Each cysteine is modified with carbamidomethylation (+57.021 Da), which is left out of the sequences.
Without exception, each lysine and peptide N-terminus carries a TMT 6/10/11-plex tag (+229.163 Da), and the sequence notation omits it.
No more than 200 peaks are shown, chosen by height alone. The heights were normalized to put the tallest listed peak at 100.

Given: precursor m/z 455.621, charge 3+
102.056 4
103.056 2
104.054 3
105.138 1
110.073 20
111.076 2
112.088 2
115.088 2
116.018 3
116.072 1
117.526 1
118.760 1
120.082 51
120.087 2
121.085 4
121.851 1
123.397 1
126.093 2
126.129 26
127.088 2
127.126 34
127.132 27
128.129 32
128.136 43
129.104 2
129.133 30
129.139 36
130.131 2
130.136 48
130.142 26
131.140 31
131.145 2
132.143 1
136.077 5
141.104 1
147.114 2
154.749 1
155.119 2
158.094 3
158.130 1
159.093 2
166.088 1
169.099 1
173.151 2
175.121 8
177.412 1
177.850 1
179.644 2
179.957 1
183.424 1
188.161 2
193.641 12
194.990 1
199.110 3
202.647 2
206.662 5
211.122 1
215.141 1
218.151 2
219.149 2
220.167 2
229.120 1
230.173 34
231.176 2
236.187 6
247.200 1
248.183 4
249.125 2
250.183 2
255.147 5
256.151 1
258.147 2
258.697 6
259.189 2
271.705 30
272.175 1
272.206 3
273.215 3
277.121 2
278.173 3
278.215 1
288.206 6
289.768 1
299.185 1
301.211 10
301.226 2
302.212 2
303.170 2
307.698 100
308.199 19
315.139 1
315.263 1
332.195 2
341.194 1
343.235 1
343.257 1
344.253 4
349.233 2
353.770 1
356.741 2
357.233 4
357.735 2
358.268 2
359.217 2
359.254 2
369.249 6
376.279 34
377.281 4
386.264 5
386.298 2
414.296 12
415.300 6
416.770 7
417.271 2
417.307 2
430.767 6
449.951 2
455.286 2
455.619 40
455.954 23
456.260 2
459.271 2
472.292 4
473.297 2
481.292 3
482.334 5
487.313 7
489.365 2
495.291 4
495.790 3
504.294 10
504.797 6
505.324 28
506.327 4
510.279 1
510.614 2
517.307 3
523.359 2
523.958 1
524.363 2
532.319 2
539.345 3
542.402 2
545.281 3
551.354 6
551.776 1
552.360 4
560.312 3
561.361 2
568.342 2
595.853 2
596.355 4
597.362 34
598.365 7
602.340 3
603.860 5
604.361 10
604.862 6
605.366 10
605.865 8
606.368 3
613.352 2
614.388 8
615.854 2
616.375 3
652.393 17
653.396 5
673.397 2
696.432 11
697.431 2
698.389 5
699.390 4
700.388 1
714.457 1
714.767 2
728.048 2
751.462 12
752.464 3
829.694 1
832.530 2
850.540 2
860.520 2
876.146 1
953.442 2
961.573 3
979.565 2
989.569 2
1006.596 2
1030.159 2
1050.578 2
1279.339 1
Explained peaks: 102.056 (imm E), 112.088 (imm R-NH3), 120.082 (imm F), 121.085 (imm F+i), 126.129 (reporter), 127.126 (reporter), 127.132 (reporter), 128.129 (reporter), 128.136 (reporter), 129.133 (reporter), 129.139 (reporter), 130.131 (reporter), 130.136 (reporter), 130.142 (reporter), 131.140 (reporter), 131.145 (reporter), 132.143 (reporter+i), 193.641 (b1^2), 229.120 (internal LD), 230.173 (cleaved tag), 231.176 (cleaved tag+i), 249.125 (internal FE-CO), 250.183 (b2^2), 277.121 (internal FE), 299.185 (b3-NH3^2), 307.698 (b3^2), 308.199 (b3^2+i), 357.233 (b4^2), 357.735 (b4^2+i), 358.268 (y1-H2O), 359.254 (y1-NH3), 376.279 (y1), 377.281 (y1+i), 430.767 (b5^2), 455.619 (p^3), 455.954 (p^3+i), 481.292 (y6-H2O^2), 482.334 (b2-NH3), 487.313 (y2-H2O), 495.291 (b6^2), 495.790 (b6^2+i), 505.324 (y2), 506.327 (y2+i), 597.362 (b3-NH3), 598.365 (b3-NH3+i), 614.388 (b3), 652.393 (y3), 653.396 (y3+i), 696.432 (b4-NH3), 697.431 (b4-NH3+i), 751.462 (y4), 752.464 (y4+i), 832.530 (a5), 860.520 (b5), 961.573 (y6-H2O), 979.565 (y6), 989.569 (b6)
Potential peptides:
  RLDVFEK [0.99]
Mods: only the fixed ones | Elemental formula: C57[13C]8H107N13[15N]2O16 | Calculated mass: 1363.8229 Da | Intensity explained: 67% | Backbone bonds with an ion: 6 of 6 | Protein: 26S proteasome non-ATPase regulatory subunit 1 (Psmd1, Q3TXS7) | Residues: 159-165 | Precursor neutral mass: 1363.841 Da

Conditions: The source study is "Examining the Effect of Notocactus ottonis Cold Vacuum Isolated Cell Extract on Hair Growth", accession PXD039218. Experimental condition: organism: Mus musculus; material: skin; treatment: vehicle (propylene glycol, ethanol, water); time: 1 week; fraction: 4. The protease used was trypsin. Measured on Q Exactive (HCD).